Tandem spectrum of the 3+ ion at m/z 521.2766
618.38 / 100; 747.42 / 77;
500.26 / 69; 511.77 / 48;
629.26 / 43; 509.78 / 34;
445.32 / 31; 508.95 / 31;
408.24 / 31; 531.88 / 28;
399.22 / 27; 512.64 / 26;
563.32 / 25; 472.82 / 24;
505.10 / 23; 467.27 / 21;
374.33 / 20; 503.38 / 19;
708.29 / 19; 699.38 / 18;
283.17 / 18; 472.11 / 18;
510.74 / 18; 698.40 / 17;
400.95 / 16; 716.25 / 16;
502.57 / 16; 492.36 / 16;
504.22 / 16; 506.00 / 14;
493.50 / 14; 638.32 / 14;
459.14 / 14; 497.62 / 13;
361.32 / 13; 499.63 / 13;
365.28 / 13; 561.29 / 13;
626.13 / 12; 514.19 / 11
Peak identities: 361.32 (y3 +TIK), 561.29 (y5 +AE), 618.38 (y6 +G), 747.42 (y7 +E), 374.33 (y7^2), 467.27 (y9^2 +SV), 531.88 (y10^2 +E), 500.26 (b5), 629.26 (b6 +E), 716.25 (b7 +S), 408.24 (b8^2 +V), 472.82 (b9^2 +E), 708.29 (b14^2)
Possible sequences:
#1 VGMLVESVEGAETIK [confident, 99%]
Mods: none; Formula: C67H116N16O24S; Share of listed intensity explained: 47%; Bond coverage: 8 of 14

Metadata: Species in the dataset: Bathymodiolus thermophilus and Bathymodiolus azoricus. The sample: material: gill tissue. The sample was digested using trypsin. Low-resolution MS/MS; allow 0.5 m/z on fragment masses.